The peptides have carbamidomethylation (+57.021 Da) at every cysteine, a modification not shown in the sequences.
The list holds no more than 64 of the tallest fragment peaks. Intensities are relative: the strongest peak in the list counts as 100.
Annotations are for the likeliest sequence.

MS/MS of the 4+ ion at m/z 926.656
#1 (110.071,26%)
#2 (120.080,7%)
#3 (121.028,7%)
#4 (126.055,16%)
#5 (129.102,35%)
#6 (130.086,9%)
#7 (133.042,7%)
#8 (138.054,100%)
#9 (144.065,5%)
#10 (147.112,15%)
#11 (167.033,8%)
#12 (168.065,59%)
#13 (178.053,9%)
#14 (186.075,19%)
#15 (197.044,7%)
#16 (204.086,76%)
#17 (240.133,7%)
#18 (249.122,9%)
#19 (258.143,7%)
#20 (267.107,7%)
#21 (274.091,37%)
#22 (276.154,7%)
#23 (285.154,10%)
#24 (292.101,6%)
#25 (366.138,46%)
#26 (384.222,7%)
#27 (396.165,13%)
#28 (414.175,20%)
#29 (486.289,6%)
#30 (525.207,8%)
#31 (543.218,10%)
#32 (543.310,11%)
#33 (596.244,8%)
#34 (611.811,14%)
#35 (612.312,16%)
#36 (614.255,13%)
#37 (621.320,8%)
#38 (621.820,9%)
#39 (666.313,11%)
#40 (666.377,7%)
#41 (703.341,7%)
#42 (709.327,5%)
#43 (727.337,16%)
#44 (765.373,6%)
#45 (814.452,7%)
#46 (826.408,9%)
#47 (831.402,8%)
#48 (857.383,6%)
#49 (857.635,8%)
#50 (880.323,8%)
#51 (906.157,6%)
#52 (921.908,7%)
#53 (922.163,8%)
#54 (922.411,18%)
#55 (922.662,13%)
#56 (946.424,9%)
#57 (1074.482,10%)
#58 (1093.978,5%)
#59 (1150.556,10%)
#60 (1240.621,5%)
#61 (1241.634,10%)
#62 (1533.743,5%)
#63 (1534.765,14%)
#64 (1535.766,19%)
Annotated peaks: y1+ = 147.112, y2+ = 276.154, y4+ = 486.289, y5+ = 543.310, y6+ = 703.341, y7+ = 831.402, y8+ = 946.424, y9+ = 1074.482, y11++ = 666.313, y29++++ = 857.383, b3+ = 414.175, b4+ = 543.218, b5+ = 614.255, b6+ = 727.337, b7+ = 826.408, y1-H2O+ = 129.102, y1-NH3+ = 130.086, y2-H2O+ = 258.143, b3-H2O+ = 396.165, b4-H2O+ = 525.207, b5-H2O+ = 596.244, b6-H2O+ = 709.327, b16-H2O++ = 922.411, a2+ = 249.122, parent-H2O++++ = 921.908, parent-NH3++++ = 922.163, imm. H = 110.071, imm. F = 120.080, imm. C(cam) = 133.042, y29++++ iso1 = 857.635
Suggested sequence: EFHEAIVCVGM(ox)DKSEIMYTDEKQDQCGPLEK as its M+1 isotope (fair)
Precursor neutral mass: 3702.595 Da (M+1 peak)

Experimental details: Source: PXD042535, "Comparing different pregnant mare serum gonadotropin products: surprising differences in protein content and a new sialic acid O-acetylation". Source species: Equus caballus. Sample conditions: material: pregnant mare serum gonadotropin product; product: company A. Proteolysis: trypsin. The instrument in this experiment was Q Exactive.